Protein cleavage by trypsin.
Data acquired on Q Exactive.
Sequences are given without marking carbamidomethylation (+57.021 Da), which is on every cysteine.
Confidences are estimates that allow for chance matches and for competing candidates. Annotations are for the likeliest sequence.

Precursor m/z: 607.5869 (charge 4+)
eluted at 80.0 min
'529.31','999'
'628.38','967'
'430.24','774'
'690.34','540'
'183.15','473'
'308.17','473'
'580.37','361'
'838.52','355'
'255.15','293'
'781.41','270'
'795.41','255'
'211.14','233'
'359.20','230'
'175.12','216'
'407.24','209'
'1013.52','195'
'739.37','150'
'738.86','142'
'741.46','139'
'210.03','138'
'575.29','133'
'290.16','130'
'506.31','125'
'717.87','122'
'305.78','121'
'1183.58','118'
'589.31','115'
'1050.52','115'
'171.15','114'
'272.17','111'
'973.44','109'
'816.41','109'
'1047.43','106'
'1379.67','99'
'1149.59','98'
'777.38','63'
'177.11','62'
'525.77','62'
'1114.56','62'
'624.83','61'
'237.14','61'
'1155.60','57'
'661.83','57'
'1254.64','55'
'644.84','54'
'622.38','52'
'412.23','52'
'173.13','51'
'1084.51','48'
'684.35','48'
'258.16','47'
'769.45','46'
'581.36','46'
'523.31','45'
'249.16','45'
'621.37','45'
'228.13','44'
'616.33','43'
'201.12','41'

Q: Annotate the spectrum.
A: 175.12 -> y1 | 183.15 -> internal-PL-CO | 211.14 -> internal-PL | 237.14 -> internal-HV | 255.15 -> y2-NH3 | 272.17 -> y2 | 290.16 -> b3-H2O | 308.17 -> b3 | 359.20 -> y3 | 407.24 -> b4 | 412.23 -> y4-H2O | 430.24 -> y4 | 506.31 -> b5 | 529.31 -> y5 | 628.38 -> y6 | 661.83 -> b11^2 | 690.34 -> b12^2 | 738.86 -> b13^2 | 739.37 -> b13^2 isotope | 741.46 -> y7 | 795.41 -> b14^2 | 838.52 -> y8 | 1379.67 -> b12

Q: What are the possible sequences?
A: {"GLHVVEIREECGPLPIVVASPR": 0.99}

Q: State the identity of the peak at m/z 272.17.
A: m/z 272.17, ion y2, the last 2 residues (PR), charge 1+.